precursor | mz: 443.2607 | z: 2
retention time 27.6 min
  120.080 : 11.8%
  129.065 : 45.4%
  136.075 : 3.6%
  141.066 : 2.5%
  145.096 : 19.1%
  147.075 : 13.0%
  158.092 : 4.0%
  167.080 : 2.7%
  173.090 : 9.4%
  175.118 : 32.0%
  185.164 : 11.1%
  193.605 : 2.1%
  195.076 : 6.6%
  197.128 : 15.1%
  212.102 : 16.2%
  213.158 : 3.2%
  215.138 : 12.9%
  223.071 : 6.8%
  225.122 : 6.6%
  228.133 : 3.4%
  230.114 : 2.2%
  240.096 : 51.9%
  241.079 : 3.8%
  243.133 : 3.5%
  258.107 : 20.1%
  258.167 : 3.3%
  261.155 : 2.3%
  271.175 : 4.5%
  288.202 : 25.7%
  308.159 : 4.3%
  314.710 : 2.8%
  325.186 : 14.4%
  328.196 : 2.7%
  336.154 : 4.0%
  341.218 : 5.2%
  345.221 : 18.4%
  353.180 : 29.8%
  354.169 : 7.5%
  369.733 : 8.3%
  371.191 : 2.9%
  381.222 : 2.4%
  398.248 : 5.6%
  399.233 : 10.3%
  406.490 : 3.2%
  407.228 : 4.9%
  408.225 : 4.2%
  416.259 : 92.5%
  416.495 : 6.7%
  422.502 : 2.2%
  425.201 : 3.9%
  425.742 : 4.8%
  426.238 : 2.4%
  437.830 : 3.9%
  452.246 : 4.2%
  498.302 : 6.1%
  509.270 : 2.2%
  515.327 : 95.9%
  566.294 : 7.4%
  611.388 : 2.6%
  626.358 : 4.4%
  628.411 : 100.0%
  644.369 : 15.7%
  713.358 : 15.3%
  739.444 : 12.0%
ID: EQLVQLR (99%)
Chemical formula: C38H68N12O12
Precursor error: -1.3 ppm
Bonds covered: 5 of 6
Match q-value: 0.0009
Measured neutral mass: 884.507 Da
Fragment matches: 158.092 y1-NH3; 175.118 y1; 185.164 LV-CO internal; 213.158 LV internal; 228.133 VQ internal; 230.114 a2; 240.096 b2-H2O; 241.079 b2-NH3; 258.107 b2; 258.167 y4++; 271.175 y2-NH3; 288.202 y2; 314.710 y5++; 341.218 QLV internal; 353.180 b3-H2O; 371.191 b3; 398.248 y3-H2O; 399.233 y3-NH3; 416.259 y3; 452.246 b4-H2O; 498.302 y4-NH3; 515.327 y4; 611.388 y5-NH3; 628.411 y5; 739.444 y6-NH3

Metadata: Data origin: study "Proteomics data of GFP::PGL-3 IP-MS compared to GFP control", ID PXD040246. The sample analysed here came from Caenorhabditis elegans. Recorded for this sample: material: embryos; treatment: heat stress (26 °C); extract: GFP-Trap immunoprecipitation. Protease: trypsin. Note that the data were acquired on Orbitrap Exploris 480 with HCD fragmentation.